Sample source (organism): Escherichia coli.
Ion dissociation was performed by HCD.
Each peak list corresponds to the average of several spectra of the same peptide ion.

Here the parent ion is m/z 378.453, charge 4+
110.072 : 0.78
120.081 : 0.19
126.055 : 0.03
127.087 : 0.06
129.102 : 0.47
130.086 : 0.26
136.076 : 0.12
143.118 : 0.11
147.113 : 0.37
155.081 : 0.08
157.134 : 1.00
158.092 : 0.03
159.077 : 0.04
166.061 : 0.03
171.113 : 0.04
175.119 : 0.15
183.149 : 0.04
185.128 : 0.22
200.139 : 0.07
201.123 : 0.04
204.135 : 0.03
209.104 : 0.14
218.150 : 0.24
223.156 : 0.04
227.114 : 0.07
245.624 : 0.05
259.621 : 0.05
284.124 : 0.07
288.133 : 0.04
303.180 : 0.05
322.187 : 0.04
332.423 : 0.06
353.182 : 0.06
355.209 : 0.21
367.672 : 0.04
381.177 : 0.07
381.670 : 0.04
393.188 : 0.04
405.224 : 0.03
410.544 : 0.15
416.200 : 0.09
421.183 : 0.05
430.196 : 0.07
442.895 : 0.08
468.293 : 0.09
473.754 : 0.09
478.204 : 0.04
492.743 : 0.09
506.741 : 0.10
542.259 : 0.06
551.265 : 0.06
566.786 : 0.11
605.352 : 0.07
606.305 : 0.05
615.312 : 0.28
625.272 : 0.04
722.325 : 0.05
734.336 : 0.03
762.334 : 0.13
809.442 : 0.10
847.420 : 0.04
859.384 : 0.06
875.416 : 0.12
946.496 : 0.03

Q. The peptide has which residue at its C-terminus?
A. Lysine, written K.

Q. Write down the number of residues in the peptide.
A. A total of 14 residues.

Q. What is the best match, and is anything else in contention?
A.
1) ALPPGEHGFHIHAK (99%)

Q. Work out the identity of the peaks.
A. y_1 +K 147.113, y_2 +A 218.150, y_3 +H 355.209, y_4 +I 468.293, y_5 +H 605.352, y_5 2+ 303.180, y_7 +GF 809.442, y_7 2+ 405.224, y_8 +H 946.496, y_8 2+ 473.754, y_10 2+ +GE 566.786, y_11 2+ +P 615.312, y_11 3+ 410.544, y_12 3+ +P 442.895, y_12 4+ 332.423, b_2 +AL 185.128, y_1-H2O 129.102, y_1-NH3 130.086, y_2-H2O 200.139, y_2-NH3 201.123, y_11-H2O 2+ 606.305, a_2 157.134, internal PG-CO 127.087, internal PG 155.081, internal HA 209.104, internal PGE 284.124, internal IHA 322.187, internal PPGE 381.177, internal PGEH 421.183, internal PGEHG 478.204, internal PGEHGF 625.272, immonium H 110.072, immonium F 120.081